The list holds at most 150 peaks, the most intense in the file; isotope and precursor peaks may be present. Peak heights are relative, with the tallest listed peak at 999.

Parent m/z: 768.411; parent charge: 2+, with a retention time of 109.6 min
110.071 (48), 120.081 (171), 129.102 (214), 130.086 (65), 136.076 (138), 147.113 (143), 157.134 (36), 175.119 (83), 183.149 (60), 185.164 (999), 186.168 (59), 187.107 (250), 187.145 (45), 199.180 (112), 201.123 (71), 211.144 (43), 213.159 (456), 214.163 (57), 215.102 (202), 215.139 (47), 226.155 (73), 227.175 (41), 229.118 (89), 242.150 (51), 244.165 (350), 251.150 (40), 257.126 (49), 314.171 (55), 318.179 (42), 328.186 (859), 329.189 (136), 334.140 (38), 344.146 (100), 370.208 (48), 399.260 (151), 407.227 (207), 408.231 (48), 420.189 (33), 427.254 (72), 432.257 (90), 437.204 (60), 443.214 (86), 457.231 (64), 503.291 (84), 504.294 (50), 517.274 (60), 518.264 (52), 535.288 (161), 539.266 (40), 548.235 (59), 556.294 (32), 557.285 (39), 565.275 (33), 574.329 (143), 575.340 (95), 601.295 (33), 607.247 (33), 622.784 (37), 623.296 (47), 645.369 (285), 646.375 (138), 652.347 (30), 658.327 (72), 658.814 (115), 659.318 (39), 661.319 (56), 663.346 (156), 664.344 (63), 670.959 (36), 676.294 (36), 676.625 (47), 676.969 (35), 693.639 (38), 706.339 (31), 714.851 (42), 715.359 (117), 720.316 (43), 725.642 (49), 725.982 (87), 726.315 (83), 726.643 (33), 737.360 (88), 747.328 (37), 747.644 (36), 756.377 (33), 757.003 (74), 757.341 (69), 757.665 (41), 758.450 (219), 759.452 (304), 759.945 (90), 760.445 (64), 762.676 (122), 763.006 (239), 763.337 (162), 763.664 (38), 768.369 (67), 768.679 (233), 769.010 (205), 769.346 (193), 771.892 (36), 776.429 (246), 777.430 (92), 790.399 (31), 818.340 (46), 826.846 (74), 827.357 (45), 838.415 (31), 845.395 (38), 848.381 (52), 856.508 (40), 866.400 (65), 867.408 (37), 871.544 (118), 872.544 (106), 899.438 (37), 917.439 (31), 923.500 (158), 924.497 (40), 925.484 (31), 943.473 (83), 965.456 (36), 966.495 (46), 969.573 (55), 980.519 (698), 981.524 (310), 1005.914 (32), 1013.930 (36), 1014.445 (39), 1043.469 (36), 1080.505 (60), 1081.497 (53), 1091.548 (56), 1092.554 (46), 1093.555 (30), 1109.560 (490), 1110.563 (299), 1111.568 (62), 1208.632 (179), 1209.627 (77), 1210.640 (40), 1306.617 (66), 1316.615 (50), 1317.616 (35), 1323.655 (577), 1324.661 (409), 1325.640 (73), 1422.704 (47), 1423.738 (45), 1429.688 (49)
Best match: IVDVEGFLQQYPK - 99%
Modifications: none
Molecular formula: C72H110N16O21
Theoretical neutral mass: 1534.8031 Da
Bonds covered: 11 of 12
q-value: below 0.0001
Protein: Acetyltransferase (BATR1942_16980, A0ABM5M292)
Position in protein: 280-292
Taxon: Bacillus atrophaeus
Precursor neutral mass: 1534.807 Da
Peak assignments: 120.081 is imm. F; 129.102 is y1-H2O; 130.086 is y1-NH3; 136.076 is imm. Y; 147.113 is y1; 185.164 is a2; 186.168 is a2 isotope; 187.107 is internal VD-CO; 201.123 is internal VE-CO; 213.159 is b2; 214.163 is b2 isotope; 215.102 is internal VD; 226.155 is y2-H2O; 229.118 is internal VE; 242.150 is internal LQ; 244.165 is y2; 257.126 is internal QQ; 314.171 is internal VDV; 318.179 is internal GFL; 328.186 is b3; 329.189 is b3 isotope; 334.140 is internal EGF; 344.146 is internal DVE; 370.208 is internal LQQ; 399.260 is a4; 407.227 is y3; 408.231 is y3 isotope; 420.189 is internal QQY; 427.254 is b4; 443.214 is internal VDVE; 517.274 is y4-H2O; 518.264 is y4-NH3; 535.288 is y4; 556.294 is b5; 663.346 is y5; 664.344 is y5 isotope; 776.429 is y6; 777.430 is y6 isotope; 923.500 is y7; 924.497 is y7 isotope; 980.519 is y8; 981.524 is y8 isotope; 1091.548 is y9-H2O; 1092.554 is y9-H2O isotope; 1093.555 is y9-H2O 2nd isotope; 1109.560 is y9; 1110.563 is y9 isotope; 1111.568 is y9 2nd isotope; 1208.632 is y10; 1209.627 is y10 isotope; 1210.640 is y10 2nd isotope; 1323.655 is y11; 1324.661 is y11 isotope

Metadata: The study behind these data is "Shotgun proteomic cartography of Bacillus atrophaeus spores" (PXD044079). The sample analysed here came from Bacillus atrophaeus ATCC 9372. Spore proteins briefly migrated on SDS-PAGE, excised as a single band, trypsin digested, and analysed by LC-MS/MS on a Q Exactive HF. Sample details: strain: ATCC 9372; material: spores; extract: SDS-PAGE single band, trypsin digest. The proteins underwent trypsin digestion. Spectra from Q Exactive HF.